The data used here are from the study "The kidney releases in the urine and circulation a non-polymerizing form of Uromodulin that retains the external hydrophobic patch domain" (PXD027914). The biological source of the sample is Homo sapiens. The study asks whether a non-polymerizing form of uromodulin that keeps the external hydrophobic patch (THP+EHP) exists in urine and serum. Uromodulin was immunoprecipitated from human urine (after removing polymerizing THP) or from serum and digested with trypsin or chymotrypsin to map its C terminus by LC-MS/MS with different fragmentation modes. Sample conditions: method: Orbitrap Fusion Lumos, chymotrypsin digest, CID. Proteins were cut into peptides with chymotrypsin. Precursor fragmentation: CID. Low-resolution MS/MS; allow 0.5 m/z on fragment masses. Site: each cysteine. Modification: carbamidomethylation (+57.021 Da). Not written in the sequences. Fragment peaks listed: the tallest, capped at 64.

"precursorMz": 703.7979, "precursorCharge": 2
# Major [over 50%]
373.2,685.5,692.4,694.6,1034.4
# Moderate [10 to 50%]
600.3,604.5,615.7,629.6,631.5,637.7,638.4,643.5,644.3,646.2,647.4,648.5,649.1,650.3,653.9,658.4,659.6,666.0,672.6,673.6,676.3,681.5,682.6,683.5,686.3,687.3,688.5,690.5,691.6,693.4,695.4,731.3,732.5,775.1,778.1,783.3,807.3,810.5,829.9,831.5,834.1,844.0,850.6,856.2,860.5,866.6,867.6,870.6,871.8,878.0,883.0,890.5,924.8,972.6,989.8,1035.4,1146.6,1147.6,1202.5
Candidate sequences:
1. CAEWEMGGLPAW	highly likely, 85%
Mods: only the fixed ones; Elemental formula: C63H87N15O18S2; Theoretical neutral mass: 1405.5795 Da; Precursor error: +1.2 ppm; Share of listed intensity explained: 25%; Bond coverage: 5 of 11; Order not fixed by the main ion series: C1-W4, G7-L9, P10-A11
Ion assignments:
ion	m/z
y3	373.2
y6	600.3
b5	676.3
precursor-H2O++	694.6
y7	731.3
b6	807.3
y8	860.5
b9	1034.4
b9 13C	1035.4
b11	1202.5